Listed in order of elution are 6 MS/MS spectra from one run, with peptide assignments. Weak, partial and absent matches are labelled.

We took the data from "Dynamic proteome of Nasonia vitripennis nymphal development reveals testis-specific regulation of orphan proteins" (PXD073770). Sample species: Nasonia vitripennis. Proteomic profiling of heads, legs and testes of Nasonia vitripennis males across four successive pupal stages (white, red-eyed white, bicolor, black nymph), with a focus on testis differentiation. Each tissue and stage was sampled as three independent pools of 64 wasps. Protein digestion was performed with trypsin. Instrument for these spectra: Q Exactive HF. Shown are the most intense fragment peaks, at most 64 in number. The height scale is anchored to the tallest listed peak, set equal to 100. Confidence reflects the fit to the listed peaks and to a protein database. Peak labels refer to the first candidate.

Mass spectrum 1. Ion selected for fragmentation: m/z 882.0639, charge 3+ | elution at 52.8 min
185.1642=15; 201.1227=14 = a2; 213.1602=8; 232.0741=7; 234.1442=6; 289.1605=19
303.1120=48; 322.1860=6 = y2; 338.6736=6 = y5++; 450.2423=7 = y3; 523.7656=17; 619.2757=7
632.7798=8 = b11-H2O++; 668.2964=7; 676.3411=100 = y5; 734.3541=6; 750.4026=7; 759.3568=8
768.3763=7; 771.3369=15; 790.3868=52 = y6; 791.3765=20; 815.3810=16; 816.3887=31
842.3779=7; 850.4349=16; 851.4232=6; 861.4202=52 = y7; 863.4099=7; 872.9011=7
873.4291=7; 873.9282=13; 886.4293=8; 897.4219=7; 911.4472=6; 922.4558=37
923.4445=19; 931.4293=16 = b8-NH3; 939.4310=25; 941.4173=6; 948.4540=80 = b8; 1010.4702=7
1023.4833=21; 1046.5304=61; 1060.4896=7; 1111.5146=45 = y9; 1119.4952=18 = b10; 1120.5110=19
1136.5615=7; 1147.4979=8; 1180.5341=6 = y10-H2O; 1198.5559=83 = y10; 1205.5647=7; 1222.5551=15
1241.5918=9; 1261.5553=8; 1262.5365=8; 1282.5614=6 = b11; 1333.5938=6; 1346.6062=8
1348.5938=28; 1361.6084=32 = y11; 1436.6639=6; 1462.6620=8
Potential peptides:
- EVKNDQYAGNYYSYSANPEQFR via the M+1 peak (confidence 0.90)

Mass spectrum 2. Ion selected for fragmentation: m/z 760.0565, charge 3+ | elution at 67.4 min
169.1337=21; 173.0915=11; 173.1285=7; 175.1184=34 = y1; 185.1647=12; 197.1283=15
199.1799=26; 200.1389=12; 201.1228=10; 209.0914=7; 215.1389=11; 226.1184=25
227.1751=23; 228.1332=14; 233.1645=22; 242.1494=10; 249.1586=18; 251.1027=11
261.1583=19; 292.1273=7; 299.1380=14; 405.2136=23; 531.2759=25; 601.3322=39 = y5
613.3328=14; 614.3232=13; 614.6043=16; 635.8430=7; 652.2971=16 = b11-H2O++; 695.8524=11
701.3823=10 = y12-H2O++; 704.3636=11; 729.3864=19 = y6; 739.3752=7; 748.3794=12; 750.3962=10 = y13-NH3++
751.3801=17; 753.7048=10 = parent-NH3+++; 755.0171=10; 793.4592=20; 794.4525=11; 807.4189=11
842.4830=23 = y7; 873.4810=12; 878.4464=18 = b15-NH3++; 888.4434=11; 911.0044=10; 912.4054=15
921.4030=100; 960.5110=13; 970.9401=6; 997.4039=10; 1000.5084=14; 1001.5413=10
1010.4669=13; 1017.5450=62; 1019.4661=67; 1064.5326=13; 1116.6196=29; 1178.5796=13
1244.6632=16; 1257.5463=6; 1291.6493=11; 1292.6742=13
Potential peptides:
- M(ox)GHDFRPYISTIIQPTIDR via the M+2 peak (confidence 0.60)

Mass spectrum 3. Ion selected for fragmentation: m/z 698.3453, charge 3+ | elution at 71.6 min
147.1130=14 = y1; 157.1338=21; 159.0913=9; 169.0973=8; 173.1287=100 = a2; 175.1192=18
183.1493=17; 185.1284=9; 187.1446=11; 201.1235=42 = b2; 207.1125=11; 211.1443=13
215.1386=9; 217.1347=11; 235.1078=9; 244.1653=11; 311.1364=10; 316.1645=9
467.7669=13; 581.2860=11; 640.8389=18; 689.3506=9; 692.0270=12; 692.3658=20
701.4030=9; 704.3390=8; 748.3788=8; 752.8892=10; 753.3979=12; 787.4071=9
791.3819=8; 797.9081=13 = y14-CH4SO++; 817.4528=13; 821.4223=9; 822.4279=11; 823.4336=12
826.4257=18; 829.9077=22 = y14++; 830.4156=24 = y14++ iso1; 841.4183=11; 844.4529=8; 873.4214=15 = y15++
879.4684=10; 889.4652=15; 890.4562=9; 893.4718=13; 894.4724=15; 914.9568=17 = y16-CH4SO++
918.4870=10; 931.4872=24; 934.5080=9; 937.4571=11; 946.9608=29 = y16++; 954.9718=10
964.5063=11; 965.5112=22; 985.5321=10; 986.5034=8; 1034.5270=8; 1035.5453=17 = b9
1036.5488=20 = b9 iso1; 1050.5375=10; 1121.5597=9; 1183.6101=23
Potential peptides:
- SIFSPIYNIM(ox)PDKSDLSK + a sodium ion in place of a proton (+21.982 Da) (site open) (confidence 0.40)

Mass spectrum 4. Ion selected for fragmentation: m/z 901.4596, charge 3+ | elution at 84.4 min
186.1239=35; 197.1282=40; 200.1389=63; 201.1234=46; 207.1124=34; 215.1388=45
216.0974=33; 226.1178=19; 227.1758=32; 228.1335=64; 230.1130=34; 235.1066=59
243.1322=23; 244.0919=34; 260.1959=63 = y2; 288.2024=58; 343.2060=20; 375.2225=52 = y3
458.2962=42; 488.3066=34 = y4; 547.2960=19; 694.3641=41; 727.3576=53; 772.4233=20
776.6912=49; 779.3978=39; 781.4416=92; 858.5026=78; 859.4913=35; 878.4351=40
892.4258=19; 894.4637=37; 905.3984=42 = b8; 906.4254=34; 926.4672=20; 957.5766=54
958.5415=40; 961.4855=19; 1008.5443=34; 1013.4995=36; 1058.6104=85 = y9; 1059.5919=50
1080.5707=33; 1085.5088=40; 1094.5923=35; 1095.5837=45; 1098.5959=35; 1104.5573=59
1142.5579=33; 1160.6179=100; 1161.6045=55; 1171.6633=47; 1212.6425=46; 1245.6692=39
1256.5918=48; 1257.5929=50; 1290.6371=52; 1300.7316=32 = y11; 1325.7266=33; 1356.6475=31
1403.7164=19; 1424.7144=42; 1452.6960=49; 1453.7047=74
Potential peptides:
- YLNENGVDPVN(deam)GQELTVEQLIDIK via the M+1 peak (confidence 0.75)

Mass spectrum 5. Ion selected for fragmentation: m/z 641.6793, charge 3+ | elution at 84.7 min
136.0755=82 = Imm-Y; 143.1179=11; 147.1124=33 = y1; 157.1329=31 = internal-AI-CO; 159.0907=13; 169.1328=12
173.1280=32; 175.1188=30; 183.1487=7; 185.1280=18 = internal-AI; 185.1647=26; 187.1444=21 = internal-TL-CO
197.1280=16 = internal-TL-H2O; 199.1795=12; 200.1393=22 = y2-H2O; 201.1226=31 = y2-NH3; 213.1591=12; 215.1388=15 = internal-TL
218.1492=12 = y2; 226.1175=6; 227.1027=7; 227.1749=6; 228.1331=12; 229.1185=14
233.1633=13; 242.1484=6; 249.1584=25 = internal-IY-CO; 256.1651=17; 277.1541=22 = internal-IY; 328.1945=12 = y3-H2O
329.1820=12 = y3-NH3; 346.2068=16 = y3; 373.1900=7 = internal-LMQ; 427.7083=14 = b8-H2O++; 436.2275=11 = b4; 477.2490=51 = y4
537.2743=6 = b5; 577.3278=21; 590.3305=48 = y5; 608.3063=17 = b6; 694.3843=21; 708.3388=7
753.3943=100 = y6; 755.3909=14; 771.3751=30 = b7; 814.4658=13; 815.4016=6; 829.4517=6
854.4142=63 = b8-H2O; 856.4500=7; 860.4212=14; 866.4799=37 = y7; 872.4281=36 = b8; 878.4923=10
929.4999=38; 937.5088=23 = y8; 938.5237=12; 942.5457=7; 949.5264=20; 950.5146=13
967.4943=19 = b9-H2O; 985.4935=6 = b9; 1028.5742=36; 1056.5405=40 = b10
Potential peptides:
- NAIHTAYTLAIYLMQAK via the M+1 peak (confidence 0.99)

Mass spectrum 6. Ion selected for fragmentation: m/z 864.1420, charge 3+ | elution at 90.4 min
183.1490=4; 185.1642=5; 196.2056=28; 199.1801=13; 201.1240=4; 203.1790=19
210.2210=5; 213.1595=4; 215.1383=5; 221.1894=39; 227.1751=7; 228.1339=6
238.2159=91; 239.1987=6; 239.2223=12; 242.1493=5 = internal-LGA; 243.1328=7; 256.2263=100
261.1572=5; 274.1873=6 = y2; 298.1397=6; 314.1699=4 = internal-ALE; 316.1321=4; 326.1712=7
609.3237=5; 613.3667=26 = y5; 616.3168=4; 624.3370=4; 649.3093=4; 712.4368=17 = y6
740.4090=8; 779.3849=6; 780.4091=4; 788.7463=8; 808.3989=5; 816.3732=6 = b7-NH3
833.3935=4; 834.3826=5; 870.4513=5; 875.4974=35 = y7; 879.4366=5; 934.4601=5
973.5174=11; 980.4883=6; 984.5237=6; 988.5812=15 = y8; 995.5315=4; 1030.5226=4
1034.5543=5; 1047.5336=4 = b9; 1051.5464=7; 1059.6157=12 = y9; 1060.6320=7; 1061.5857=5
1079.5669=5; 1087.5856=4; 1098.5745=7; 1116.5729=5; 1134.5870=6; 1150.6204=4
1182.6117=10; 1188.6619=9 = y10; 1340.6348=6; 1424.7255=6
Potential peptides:
- FENTELVTLLGALEALYVPLEVR via the M+1 peak (confidence 0.90)